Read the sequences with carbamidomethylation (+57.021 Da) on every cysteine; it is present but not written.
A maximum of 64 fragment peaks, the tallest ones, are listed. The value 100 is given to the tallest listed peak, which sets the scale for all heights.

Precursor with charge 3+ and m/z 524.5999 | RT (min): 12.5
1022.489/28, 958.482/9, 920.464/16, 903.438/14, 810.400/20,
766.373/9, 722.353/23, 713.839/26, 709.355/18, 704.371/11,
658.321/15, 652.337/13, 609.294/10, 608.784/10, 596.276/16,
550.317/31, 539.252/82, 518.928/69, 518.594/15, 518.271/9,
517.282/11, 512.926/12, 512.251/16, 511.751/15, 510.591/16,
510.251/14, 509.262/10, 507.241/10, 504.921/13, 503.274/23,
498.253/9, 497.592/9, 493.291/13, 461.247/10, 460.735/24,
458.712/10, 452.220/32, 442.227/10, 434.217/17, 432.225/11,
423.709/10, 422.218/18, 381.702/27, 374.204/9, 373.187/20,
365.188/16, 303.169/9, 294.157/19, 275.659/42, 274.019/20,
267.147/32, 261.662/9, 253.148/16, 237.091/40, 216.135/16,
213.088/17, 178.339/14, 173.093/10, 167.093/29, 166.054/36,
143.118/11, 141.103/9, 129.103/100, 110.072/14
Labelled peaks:
y6	596.276
y7 +I	709.355
y8 +G	766.373
y9²⁺ +T	434.217
y12²⁺ +HPD	608.784
y13²⁺ +V	658.321
y14²⁺ +Q	722.353
b4	493.291
b8²⁺	432.225
y14-NH3²⁺	713.839
b8-NH3²⁺	423.709
precursor-H2O³⁺	518.594
precursor-NH3³⁺	518.928
int(SSK)	303.169
int(SSKA)	374.204
imm. H	110.072
Sequence: KQVHPDTGISSKAM[Oxidation]G (0.99)
Modifications: oxidation on M14 | Molecular formula: C65H110N20O23S | Theoretical neutral mass: 1570.7773 Da | Precursor error: +0.3 ppm | Explained intensity: 22% | Specificity: one end was not made by the enzyme

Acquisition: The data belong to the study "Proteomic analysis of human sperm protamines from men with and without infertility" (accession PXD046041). Sample species: Homo sapiens. The sample: material: sperm; extract: acid-extracted protamines, gel bands of protamine 1 and 2. Digestion: chymotrypsin. Instrument for these spectra: Orbitrap Fusion Lumos.